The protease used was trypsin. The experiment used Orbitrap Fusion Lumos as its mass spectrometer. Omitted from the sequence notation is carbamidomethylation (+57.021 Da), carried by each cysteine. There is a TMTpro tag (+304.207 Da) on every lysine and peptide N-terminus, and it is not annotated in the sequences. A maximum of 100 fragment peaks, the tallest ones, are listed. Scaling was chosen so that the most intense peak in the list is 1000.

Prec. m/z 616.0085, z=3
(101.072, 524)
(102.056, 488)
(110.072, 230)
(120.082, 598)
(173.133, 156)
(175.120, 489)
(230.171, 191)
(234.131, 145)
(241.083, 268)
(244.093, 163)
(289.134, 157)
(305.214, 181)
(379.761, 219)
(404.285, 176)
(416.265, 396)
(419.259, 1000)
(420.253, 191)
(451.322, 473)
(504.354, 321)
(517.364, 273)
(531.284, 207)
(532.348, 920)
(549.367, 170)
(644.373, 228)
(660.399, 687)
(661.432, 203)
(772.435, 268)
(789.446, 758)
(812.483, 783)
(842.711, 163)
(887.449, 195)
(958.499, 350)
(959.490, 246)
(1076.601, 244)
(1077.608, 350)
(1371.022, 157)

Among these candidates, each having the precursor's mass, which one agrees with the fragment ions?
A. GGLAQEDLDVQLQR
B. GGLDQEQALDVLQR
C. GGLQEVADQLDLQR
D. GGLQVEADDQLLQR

Choice C, GGLQEVADQLDLQR. Counting the matched b and y ions gives 4 for A, 4 for B, 11 for C and 8 for D.

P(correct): 0.99
Assignments: immonium Q at 101.072; immonium E at 102.056; y1 at 175.120; int. DQ at 244.093; tag ion at 305.214; y3 at 416.265; b2 at 419.259; a3 at 504.354; y4 at 531.284; b3 at 532.348; y5 at 644.373; b4 at 660.399; y6 at 772.435; b5 at 789.446; y7 at 887.449; y8 at 958.499